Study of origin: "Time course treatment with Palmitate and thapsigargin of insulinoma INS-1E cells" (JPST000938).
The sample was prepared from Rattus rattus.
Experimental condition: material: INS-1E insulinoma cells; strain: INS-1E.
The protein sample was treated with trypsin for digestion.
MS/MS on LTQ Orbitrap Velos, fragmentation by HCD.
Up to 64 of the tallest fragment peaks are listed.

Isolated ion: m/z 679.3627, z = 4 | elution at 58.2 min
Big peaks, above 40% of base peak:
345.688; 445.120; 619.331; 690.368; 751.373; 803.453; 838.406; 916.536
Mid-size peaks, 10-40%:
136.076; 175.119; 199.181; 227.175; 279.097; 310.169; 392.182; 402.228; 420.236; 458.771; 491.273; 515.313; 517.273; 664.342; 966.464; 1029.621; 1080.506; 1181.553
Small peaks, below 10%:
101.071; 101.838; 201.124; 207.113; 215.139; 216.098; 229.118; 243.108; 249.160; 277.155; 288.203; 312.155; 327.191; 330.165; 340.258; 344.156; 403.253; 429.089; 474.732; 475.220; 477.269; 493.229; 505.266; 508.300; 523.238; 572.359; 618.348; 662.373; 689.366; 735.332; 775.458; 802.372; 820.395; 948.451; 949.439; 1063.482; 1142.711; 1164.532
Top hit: [iTRAQ8plex]-DAQALLLLYDITNQSSFDNIR
Match probability: 99%
Modifications: an iTRAQ 8-plex tag on the N-terminus
Molecular formula: C113[13C]7H192N31[15N]O39
Precursor error: -0.5 ppm
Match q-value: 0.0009
Residues the ladder does not order: Y9-I11, D18-N19
Matched peaks:
175.119: y1
288.203: y2
517.273: y4
664.342: y5
751.373: y6
838.406: y7
966.464: y8
1080.506: y9
1181.553: y10
420.236: b1
491.273: b2
619.331: b3
690.368: b4
803.453: b5
916.536: b6
1029.621: b7
1142.711: b8
820.395: y7-H2O
948.451: y8-H2O
949.439: y8-NH3
474.732: y8-H2O++
475.220: y8-NH3++
1063.482: y9-NH3
1164.532: y10-NH3
662.373: a4
775.458: a5
199.181: internal-LL-CO
201.124: internal-DI-CO
215.139: internal-IT
216.098: internal-TN
227.175: internal-LL
229.118: internal-DI
243.108: internal-NQ
249.160: internal-LY-CO
277.155: internal-LY
279.097: internal-YD
312.155: internal-DIT-H2O
330.165: internal-DIT
340.258: internal-LLL
344.156: internal-TNQ
392.182: internal-LYD
493.229: internal-YDIT
505.266: internal-LLYD
101.071: Q immonium
136.076: Y immonium